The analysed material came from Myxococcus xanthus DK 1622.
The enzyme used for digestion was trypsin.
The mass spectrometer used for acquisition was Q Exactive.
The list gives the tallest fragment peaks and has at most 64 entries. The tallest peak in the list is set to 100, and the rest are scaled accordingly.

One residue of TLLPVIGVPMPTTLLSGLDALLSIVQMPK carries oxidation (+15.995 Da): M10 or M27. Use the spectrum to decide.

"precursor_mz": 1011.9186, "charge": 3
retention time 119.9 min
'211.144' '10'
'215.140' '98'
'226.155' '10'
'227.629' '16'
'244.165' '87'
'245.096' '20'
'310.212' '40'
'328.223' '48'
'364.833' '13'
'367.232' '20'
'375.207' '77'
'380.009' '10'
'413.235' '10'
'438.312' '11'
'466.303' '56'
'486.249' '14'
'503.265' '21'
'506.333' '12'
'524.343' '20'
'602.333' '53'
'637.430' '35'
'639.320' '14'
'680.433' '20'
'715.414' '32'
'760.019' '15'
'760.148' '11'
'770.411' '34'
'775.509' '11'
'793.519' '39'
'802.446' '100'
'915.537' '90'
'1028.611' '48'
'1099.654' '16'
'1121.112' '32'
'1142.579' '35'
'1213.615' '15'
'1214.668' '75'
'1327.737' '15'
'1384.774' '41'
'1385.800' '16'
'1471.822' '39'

The modification lies on M10, hence TLLPVIGVPM[+15.9949]PTTLLSGLDALLSIVQMPK. The fragment evidence, y3 at 375.207, y7 at 802.446 and y8 at 915.537, agrees with M10 but not with M27.

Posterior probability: 99%
Assigned peaks:
y7: 802.446
b2: 215.140
y8: 915.537
y2: 244.165
y3: 375.207
y11: 1214.668
int PVIGV: 466.303
y5: 602.333
y9: 1028.611
b3: 328.223
y13: 1384.774
b3-H2O: 310.212
b8: 793.519
y14: 1471.822
b6: 637.430
y21++: 1121.112
y6: 715.414
y4: 503.265
int PVIG: 367.232
int PM[+15.9949]: 245.096
b5: 524.343
y10: 1099.654
b5-H2O: 506.333
b8-H2O: 775.509
int LP: 211.144
y2-H2O: 226.155